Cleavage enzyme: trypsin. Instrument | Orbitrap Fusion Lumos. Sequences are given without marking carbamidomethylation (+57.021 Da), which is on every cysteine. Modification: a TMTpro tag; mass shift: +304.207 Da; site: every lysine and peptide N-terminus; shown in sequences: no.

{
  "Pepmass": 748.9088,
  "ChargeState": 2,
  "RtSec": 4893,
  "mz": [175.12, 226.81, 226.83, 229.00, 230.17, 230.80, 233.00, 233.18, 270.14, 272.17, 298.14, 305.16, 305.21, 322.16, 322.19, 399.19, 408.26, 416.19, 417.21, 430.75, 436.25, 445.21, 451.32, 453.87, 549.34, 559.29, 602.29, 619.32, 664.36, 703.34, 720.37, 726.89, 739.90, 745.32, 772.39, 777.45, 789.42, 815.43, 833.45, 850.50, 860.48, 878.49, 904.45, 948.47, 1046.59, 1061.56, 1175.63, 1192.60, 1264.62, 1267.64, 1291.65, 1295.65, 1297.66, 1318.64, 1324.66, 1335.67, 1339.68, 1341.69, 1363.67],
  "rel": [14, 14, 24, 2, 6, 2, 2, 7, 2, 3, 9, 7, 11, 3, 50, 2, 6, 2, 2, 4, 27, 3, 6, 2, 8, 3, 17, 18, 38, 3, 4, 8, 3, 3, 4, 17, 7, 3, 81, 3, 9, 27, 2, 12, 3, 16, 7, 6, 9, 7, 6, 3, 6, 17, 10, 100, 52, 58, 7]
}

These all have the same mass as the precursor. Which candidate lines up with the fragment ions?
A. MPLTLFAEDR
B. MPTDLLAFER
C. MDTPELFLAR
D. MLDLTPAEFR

(D)
Ion types: b and y; matched: 3 for A, 4 for B, 3 for C and 14 for D.

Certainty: confident, 99%
Peak labels: {"y7": 833.45, "y2": 322.19, "b3": 664.36, "b5": 878.49, "b1": 436.25, "y5": 619.32, "y5-NH3": 602.29, "b4": 777.45, "y9": 1061.56, "y1": 175.12, "y8": 948.47, "intact tag": 305.21, "int(PAE)": 298.14, "b5-H2O": 860.48, "b2": 549.34, "y2-NH3": 305.16, "b8": 1175.63, "a1": 408.26, "y6": 720.37, "a5": 850.50, "y6-NH3": 703.34, "prec-H2O(2+)": 739.90, "int(PAEF)": 445.21, "y7-H2O": 815.43, "b7": 1046.59, "int(TPAE)": 399.19, "int(TPA)": 270.14}